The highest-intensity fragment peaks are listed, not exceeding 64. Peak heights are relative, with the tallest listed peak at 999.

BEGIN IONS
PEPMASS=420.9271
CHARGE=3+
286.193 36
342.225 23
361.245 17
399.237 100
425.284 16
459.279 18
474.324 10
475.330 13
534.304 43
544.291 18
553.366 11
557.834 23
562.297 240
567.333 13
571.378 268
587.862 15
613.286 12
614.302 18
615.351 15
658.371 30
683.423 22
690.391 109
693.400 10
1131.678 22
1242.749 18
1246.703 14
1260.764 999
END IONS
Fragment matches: 361.245 -> y2; 474.324 -> y3; 571.378 -> y4; 286.193 -> y4^2; 399.237 -> b3; 562.297 -> b4; 690.391 -> b5; 557.834 -> b8^2; 553.366 -> y4-18; 544.291 -> b4-18; 534.304 -> a4; 1260.764 -> precursor
Rank 1: RLEYKPIK(+86.04)K
Confidence in the match: probable, 90%
Lower-ranked matches: none found
Modifications: hydroxyisobutyrylation on K8 | Chemical formula: C59H101N15O15 | Calculated monoisotopic mass: 1259.7602 Da | Backbone bonds with an ion: 6 of 8 | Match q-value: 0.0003

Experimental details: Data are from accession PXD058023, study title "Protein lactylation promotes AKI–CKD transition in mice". Biological source: Mus musculus. The peptides result from digestion with trypsin. Which instrument? timsTOF Pro. Peaks come from MaxQuant's processed lists, in which most multiply charged fragments are given as 1+.